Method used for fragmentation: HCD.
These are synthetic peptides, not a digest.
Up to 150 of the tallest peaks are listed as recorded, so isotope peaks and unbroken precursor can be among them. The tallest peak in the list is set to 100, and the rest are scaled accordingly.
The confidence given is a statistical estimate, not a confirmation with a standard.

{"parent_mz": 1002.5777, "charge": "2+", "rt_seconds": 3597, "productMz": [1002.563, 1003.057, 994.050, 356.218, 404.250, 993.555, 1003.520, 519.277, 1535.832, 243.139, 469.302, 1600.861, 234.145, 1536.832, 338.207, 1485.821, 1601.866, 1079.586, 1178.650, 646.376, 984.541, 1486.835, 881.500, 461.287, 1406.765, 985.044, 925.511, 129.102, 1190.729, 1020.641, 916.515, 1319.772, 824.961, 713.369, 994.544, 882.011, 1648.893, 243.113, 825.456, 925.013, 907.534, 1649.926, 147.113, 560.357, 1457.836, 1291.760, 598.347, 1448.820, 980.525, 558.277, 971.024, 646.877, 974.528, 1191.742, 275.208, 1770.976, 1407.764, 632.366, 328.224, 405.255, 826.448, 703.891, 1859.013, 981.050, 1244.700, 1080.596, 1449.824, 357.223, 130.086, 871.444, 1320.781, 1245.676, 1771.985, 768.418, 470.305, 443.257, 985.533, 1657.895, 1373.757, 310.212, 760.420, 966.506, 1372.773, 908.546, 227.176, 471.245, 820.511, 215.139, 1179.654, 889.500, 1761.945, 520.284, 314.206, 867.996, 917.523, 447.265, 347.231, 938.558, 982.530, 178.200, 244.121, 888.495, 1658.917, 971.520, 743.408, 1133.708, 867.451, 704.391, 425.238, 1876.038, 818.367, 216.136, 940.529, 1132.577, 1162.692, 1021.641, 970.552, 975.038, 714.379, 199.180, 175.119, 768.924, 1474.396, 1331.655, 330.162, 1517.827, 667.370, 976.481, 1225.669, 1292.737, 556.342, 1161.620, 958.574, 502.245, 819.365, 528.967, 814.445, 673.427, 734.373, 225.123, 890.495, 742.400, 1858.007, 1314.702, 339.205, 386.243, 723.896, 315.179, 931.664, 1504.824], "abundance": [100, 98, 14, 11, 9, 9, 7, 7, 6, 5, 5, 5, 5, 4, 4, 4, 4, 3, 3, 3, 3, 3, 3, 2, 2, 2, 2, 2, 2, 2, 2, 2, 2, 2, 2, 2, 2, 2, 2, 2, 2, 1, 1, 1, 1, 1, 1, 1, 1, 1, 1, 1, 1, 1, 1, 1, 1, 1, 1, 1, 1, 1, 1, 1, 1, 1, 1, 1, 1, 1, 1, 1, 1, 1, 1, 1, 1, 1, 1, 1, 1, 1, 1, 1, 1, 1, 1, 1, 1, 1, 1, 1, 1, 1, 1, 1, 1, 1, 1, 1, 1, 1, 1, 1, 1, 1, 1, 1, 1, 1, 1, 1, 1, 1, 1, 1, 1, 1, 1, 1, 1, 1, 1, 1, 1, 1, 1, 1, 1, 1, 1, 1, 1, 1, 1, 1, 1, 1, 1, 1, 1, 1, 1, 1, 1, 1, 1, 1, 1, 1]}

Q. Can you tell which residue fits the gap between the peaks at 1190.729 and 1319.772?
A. Subtraction gives 129.043, which matches the residue mass of glutamate (E) (129.043).

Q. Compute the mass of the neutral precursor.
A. (m/z − 1.00728) × 2 = 2003.141 Da.

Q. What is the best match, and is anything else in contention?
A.
#1 LELLSEEGLLSFIVWKK (99%)

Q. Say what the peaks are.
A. y1 = 147.113; y2 = 275.208; y3 = 461.287; y4 = 560.357; y5 = 673.427; y6 = 820.511; y7 = 907.534; y8 = 1020.641; y9 = 1133.708; y10 = 1190.729; y11 = 1319.772; y12 = 1448.820; y13 = 1535.832; y13^2 = 768.418; y14^2 = 824.961; y15^2 = 881.500; b2 = 243.139; b3 = 356.218; b4 = 469.302; b5 = 556.342; b8 = 871.444; b9 = 984.541; b16 = 1858.007; y1-H2O = 129.102; y1-NH3 = 130.086; y13-H2O = 1517.827; b2-H2O = 225.123; b3-H2O = 338.207; b6-H2O = 667.370; b9-H2O = 966.506; b10-H2O = 1079.586; a2 = 215.139; a3 = 328.224; precursor-H2O^2 = 993.555; precursor-NH3^2 = 994.050; int LL-CO = 199.180; int LL = 227.176; int LLS = 314.206; b3 isotope = 357.223; b4 isotope = 470.305; y13^2 isotope = 768.924; y14^2 isotope = 825.456; precursor-NH3^2 isotope = 994.544; y8 isotope = 1021.641; b10-H2O isotope = 1080.596; y10 isotope = 1191.742; y11 isotope = 1320.781; y12 isotope = 1449.824; y13 isotope = 1536.832; b16 isotope = 1859.013

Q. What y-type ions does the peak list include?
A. y1, y2, y3, y4, y5, y6, y7, y8, y9, y10, y11, y12, y13, y14 and y15.

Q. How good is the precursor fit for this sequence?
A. Theoretical m/z = 1002.5744, thus error = +3.3 ppm.

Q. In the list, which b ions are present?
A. b2, b3, b4, b5, b8, b9 and b16.

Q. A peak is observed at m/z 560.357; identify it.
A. m/z 560.357: y4, the last 4 residues (VWKK), charge 1+.